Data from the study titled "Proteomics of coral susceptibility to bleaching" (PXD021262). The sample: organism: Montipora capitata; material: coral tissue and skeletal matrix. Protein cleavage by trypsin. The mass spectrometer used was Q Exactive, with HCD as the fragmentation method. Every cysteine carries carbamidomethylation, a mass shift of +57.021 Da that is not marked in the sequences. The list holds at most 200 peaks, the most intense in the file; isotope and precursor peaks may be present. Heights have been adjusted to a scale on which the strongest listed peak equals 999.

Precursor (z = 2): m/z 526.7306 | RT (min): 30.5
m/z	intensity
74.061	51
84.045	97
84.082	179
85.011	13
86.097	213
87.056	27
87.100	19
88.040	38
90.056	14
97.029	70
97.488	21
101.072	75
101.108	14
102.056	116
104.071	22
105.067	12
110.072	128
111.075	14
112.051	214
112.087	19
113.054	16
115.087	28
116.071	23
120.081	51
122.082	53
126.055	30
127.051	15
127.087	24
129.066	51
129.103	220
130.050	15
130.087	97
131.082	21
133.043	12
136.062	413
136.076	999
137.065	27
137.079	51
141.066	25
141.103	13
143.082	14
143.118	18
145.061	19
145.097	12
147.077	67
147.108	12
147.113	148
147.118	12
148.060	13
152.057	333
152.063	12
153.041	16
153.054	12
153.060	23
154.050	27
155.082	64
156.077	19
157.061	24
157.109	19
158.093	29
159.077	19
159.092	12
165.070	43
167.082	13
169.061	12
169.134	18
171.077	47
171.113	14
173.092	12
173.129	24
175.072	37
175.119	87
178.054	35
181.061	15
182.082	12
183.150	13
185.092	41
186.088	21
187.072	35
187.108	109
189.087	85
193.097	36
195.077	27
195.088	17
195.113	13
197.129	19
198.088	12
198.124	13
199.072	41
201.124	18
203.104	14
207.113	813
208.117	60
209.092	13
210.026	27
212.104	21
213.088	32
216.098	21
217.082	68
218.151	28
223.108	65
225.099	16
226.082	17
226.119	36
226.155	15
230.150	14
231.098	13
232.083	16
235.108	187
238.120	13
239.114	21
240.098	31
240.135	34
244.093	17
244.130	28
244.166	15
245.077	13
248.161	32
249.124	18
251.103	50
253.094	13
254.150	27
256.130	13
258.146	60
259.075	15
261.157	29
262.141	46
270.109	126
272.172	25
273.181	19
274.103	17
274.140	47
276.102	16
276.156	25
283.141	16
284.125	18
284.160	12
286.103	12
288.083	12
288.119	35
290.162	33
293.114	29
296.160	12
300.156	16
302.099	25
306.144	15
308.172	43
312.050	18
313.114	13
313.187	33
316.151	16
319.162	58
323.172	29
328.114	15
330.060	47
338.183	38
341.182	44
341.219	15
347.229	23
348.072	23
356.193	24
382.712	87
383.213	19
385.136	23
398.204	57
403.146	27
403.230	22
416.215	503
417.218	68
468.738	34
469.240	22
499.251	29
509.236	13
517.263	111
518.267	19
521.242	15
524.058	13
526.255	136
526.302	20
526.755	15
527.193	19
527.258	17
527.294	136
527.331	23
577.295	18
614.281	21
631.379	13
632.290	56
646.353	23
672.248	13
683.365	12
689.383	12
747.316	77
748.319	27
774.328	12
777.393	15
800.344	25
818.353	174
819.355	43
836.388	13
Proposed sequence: AYADDTPGDK
Est. probability: 99%
Alternative assignments: none found
Molecular formula: C44H65N11O19
Error: +0.8 ppm
Backbone bonds with an ion: 8 of 9
Annotated peaks: {"74.061": "imm(T)", "84.082": "imm(K-NH3)", "88.040": "imm(D)", "101.108": "imm(K)", "127.087": "PG-CO internal", "129.103": "y1-H2O", "130.087": "y1-NH3", "136.076": "imm(Y)", "137.079": "imm(Y) isotope", "147.113": "y1", "155.082": "PG internal", "159.077": "AD-CO internal", "187.072": "AD internal", "189.087": "DT-CO internal", "199.072": "DT-H2O internal", "207.113": "a2", "208.117": "a2 isotope", "217.082": "DT internal", "235.108": "b2", "238.120": "TPG-H2O internal", "244.130": "y2-H2O", "256.130": "TPG internal", "262.141": "y2", "270.109": "PGD internal", "302.099": "ADD internal", "306.144": "b3", "319.162": "y3", "398.204": "y4-H2O", "403.146": "ADDT internal", "416.215": "y4", "417.218": "y4 isotope", "499.251": "y5-H2O", "517.263": "y5", "518.267": "y5 isotope", "614.281": "y6-H2O", "632.290": "y6", "747.316": "y7", "748.319": "y7 isotope", "800.344": "y8-H2O", "818.353": "y8", "819.355": "y8 isotope"}